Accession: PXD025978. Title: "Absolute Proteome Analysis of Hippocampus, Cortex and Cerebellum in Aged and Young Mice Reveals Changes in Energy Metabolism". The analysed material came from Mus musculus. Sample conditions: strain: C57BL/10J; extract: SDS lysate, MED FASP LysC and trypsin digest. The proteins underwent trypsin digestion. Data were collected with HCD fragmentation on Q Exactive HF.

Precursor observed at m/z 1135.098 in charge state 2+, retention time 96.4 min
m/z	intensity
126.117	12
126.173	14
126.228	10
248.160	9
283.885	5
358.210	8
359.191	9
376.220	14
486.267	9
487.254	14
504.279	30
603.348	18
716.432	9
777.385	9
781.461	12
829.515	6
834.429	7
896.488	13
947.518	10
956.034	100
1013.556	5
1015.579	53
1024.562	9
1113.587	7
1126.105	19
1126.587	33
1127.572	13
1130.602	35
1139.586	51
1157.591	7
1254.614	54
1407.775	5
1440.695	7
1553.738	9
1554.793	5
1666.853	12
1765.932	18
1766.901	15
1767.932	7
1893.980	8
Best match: WGDPVTRVLDDGELLVQQTK
Chance of being right: 99%
Runners-up: n/a
Modifications: none
Matched intensity: 80%
Source protein: Vesicle-fusing ATPase (Nsf, P46460)
Location: 510-529
Taxon: Mus musculus
Observed mass: 2268.181 Da
Stretches of unproven order: W1-G2, P4-L9, G12-E13, T19-K20
Peaks accounted for:
956.03  y17(2+)
1254.61  b11
1015.58  y9
1139.59  b10
1130.60  y10
1126.59  prec-NH3(2+)
504.28  y4
1126.11  prec-H2O(2+)
603.35  y5
1765.93  b16
487.25  y4-NH3
376.22  y3
1666.85  b15
947.52  y17-NH3(2+)
486.27  y4-H2O
716.43  y6
248.16  y2
359.19  y3-NH3
777.39  b14(2+)
1024.56  b9
358.21  y3-H2O
1893.98  b17
1113.59  y10-NH3
1440.70  b13
829.52  y7
1013.56  y18(2+)